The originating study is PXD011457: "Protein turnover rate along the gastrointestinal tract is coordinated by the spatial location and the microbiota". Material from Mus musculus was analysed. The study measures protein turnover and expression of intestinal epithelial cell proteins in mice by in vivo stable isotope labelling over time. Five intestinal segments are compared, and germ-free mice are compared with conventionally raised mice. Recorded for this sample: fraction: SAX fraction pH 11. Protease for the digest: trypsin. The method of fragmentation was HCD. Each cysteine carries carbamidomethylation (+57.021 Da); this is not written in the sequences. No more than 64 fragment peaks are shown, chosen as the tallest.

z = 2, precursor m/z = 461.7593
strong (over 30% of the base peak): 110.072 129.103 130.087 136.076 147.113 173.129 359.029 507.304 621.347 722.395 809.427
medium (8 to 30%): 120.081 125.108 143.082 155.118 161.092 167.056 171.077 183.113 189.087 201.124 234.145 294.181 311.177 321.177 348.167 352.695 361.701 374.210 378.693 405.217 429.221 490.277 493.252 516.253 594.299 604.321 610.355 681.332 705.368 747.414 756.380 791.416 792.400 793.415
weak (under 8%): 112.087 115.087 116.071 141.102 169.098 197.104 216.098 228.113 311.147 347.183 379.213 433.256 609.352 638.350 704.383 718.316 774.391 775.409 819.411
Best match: LSTNGRFK (firm)
Modified residues: none
Formula: C40H67N13O12
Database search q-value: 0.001
Order taken from the database: G5-R6
Annotated peaks:
| m/z | ion |
|---|---|
| 112.09 | imm R-NH3 |
| 120.08 | imm F |
| 129.10 | y1-H2O |
| 130.09 | y1-NH3 |
| 147.11 | y1 |
| 161.09 | int(ST-CO) |
| 171.08 | int(ST-H2O) |
| 173.13 | a2 |
| 183.11 | b2-H2O |
| 189.09 | int(ST) |
| 201.12 | b2 |
| 216.10 | int(TN) |
| 294.18 | y2 |
| 311.18 | y5++ |
| 352.70 | y6-H2O++ |
| 361.70 | y6++ |
| 405.22 | y7++ |
| 429.22 | int(TNGR) |
| 433.26 | y3-NH3 |
| 490.28 | y4-NH3 |
| 507.30 | y4 |
| 604.32 | y5-NH3 |
| 621.35 | y5 |
| 704.38 | y6-H2O |
| 705.37 | y6-NH3 |
| 722.40 | y6 |
| 791.42 | y7-H2O |
| 792.40 | y7-NH3 |
| 809.43 | y7 |